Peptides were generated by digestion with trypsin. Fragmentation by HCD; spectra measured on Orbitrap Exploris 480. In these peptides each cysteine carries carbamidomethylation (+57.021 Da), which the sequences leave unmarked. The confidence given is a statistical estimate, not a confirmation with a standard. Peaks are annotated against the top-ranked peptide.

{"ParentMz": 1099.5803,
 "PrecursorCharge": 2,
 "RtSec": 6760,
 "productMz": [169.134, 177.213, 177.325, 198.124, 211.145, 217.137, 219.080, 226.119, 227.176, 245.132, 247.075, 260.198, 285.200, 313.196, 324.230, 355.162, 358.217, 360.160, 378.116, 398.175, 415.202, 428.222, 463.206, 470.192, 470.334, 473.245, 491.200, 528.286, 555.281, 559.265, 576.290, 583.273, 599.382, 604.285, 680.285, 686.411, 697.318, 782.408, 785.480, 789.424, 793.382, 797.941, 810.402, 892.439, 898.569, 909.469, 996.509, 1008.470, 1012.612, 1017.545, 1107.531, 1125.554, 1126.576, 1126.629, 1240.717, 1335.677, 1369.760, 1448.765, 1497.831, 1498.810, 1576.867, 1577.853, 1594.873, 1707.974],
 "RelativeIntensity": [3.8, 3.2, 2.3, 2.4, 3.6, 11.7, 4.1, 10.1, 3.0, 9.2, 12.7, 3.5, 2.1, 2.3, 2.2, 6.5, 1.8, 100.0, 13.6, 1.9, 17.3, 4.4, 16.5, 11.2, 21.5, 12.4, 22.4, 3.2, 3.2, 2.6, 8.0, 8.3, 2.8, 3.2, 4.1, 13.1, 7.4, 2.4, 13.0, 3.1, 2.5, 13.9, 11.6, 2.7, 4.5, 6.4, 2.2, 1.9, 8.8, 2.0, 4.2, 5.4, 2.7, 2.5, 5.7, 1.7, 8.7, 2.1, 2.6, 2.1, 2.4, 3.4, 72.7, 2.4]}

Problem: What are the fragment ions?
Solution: y2 +IK = 260.198, y4 +PL = 470.334, y5 +E = 599.382, y6 +S = 686.411, y7 +V = 785.480, y8 +I = 898.569, y9 +N = 1012.612, y11 +DI = 1240.717, y12 +E = 1369.760, y13 +Q = 1497.831, y14 +P = 1594.873, y14²⁺ = 797.941, y15 +I = 1707.974, b2 +LM = 245.132, b3 +D = 360.160, b4 +M = 491.200, b5 +I = 604.285, y14-H2O = 1576.867, y14-NH3 = 1577.853, y14-NH3²⁺ = 789.424, a2 = 217.137, a4 = 463.206, a5 = 576.290, int. PQ-CO = 198.124, int. IP = 211.145, int. MD-CO = 219.080, int. PQ = 226.119, int. LI = 227.176, int. MD = 247.075, int. PLI = 324.230, int. PQE = 355.162, int. MDM = 378.116, int. PQED = 470.192, int. PQEDI = 583.273, int. PQEDIN = 697.318

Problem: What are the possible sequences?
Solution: LMDMIPQEDINIVSEPLIK 99%

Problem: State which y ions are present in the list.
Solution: y2, y4, y5, y6, y7, y8, y9, y11, y12, y13, y14 and y15.

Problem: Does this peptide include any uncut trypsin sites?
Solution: No.

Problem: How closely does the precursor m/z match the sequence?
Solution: The theoretical m/z is 1099.5760, which gives an error of +3.9 ppm.

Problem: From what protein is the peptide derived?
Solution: Achaete scute target 1 (A0A8R2G8Y0), residues 390 to 408; it is shared, with other genes numbering 1.